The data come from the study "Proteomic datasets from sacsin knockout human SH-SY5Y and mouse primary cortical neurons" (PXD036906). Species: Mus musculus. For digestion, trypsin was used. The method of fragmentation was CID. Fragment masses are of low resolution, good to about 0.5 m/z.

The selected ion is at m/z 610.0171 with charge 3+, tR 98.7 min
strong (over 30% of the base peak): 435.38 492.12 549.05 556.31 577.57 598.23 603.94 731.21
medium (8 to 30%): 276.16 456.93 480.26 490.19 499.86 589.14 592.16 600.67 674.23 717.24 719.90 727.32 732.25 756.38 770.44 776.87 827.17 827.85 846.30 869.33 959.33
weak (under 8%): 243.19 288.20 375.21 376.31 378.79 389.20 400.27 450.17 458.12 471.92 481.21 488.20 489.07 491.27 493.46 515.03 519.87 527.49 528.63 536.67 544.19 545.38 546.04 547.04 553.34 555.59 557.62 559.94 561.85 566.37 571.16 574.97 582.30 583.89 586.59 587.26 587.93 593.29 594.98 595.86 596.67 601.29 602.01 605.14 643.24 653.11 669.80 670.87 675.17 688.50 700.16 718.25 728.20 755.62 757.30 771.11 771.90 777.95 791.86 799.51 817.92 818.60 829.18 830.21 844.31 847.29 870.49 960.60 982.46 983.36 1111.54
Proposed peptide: (tmt)-IGDQLLLEINDVTR (confident)
Mods: a TMT 6/10/11-plex tag on the N-terminus
Elemental formula: C77[13C]4H139N20[15N]O26
Calculated mass: 1827.0305 Da
Error: -0.5 ppm
Intensity explained: 43%
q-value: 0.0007
From protein: Stomatin-like protein 1 (Stoml1, Q8CI66)
Species: Mus musculus
Peaks accounted for:
276.16  y2
375.21  y3
490.19  y4
717.24  y6
846.30  y7
959.33  y8
480.26  y8 2+
400.27  b2
643.24  b4
756.38  b5
869.33  b6
435.38  b6 2+
982.46  b7
492.12  b7 2+
1111.54  b8
556.31  b8 2+
727.32  b11 2+
776.87  b12 2+
827.85  b13 2+
718.25  y6 13C
757.30  b5 13C
847.29  y7 13C
870.49  b6 13C